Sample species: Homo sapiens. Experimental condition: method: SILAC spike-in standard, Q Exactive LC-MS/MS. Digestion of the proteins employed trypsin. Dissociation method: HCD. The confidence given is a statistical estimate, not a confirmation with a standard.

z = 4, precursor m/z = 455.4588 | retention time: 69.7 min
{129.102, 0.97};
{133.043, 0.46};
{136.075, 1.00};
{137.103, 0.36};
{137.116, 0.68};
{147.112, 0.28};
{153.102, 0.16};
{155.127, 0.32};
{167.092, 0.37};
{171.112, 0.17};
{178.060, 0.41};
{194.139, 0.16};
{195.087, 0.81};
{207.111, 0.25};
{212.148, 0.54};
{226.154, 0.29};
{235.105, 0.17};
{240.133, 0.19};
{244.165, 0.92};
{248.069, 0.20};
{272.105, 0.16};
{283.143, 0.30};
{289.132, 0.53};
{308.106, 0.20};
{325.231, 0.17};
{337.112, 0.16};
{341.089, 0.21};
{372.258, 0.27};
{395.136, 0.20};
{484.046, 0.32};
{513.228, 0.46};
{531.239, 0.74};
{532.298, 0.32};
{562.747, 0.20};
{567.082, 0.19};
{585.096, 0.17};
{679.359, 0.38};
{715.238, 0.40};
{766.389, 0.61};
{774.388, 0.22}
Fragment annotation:
147.112 y1
244.165 y2
372.258 y3
679.359 y5
766.389 y6
531.239 b5
129.102 y1-H2O
226.154 y2-H2O
562.747 y9-NH3 2+
240.133 b2-H2O
513.228 b5-H2O
395.136 internal-C[Carbamidomethyl]SF
133.043 immonium C(cam)
Ranked matches:
- KEEGSFQSC[Carbamidomethyl]SFC[Carbamidomethyl]KPK 0.99
Chemical formula: C77H119N21O26S2
Theoretical neutral mass: 1817.8077 Da
Mass error: -0.9 ppm
Share of listed intensity explained: 40%
Bonds covered: 6 of 14
Organism: Homo sapiens
Residues the ladder does not order: K1-S5, F6-C9, F11-C12